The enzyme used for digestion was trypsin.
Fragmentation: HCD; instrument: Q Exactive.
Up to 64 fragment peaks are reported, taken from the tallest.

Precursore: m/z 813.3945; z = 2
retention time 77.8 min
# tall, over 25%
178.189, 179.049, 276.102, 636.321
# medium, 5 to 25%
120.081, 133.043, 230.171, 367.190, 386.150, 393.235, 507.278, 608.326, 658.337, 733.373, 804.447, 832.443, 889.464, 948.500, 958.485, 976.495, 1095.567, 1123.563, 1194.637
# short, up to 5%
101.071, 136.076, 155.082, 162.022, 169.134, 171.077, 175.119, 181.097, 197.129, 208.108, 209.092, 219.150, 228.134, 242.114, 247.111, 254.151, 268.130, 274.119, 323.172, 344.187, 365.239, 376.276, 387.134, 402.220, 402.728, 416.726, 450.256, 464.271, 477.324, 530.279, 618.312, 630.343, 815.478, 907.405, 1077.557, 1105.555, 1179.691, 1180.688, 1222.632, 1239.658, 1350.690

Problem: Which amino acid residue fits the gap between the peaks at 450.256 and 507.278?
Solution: Subtraction gives 57.022, which matches the residue mass of glycine (G) (57.021).

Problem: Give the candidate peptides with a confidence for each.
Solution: (+229.16)-YGGEPVGSFVQPC(+57.02)
Assignment confidence: almost certain, 99%

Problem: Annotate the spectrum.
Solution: 276.102 [y2] | 636.321 [b4] | 179.049 [y1] | 120.081 [immonium F] | 976.495 [b8] | 958.485 [b8-18] | 230.171 [intact tag] | 1123.563 [b9] | 608.326 [a4] | 832.443 [b6] | 889.464 [b7] | 1095.567 [a9] | 733.373 [b5] | 804.447 [a6] | 386.150 [y3-18] | 507.278 [b3] | 948.500 [a8] | 393.235 [b1] | 1194.637 [a10] | 133.043 [immonium C(cam)] | 1105.555 [b9-18] | 450.256 [b2] | 365.239 [a1] | 169.134 [int(PV-28)] | 1222.632 [b10] | 1350.690 [b11] | 618.312 [b4-18] | 254.151 [int(PVG)] | 387.134 [y3-17] | 136.076 [immonium Y] | 101.071 [immonium Q] | 228.134 [int(VQ)] | 197.129 [int(PV)]

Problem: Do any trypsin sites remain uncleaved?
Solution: Zero.

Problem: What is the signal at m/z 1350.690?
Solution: mz=1350.690; ion=b11; description=the first 11 residues (YGGEPVGSFVQ), charge 1+

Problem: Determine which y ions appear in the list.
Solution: y1 and y2.